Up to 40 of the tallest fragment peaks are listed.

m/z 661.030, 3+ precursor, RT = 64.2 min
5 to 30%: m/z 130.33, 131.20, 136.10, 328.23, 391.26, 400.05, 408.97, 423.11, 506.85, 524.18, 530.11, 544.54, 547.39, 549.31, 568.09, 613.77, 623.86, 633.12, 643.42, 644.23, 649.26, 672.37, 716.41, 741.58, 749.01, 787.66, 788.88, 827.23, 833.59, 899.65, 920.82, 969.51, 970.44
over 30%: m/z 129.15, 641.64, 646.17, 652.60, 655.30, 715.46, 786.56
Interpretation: KYVSAYEQLLAGQGNVLK [good]
Mods: none; Molecular formula: C90H145N23O27; Theoretical neutral mass: 1980.0680 Da; Intensity explained: 41%; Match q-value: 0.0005; Neutral mass: 1980.068 Da; Order taken from the database: K1-V3, S4-A5, Y6-Q8, G12-K18
Labelled peaks: 129.15: y1-H2O, 136.10: immonium Y, 391.26: b3, 506.85: y10++, 549.31: b5, 655.30: precursor-H2O+++, 715.46: y7, 716.41: y7 isotope, 786.56: y8, 787.66: y8 isotope, 899.65: y9, 969.51: b8

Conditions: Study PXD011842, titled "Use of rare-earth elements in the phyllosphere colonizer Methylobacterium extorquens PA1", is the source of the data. Species of origin: Methylorubrum extorquens PA1. Conditions of this sample: strain: PA1; material: bacterial cells; setting: in planta (Arabidopsis thaliana phyllosphere). The sample was digested using trypsin. Instrument = Orbitrap Fusion; fragmentation = HCD. MS2 resolution: low (0.5 m/z tolerance).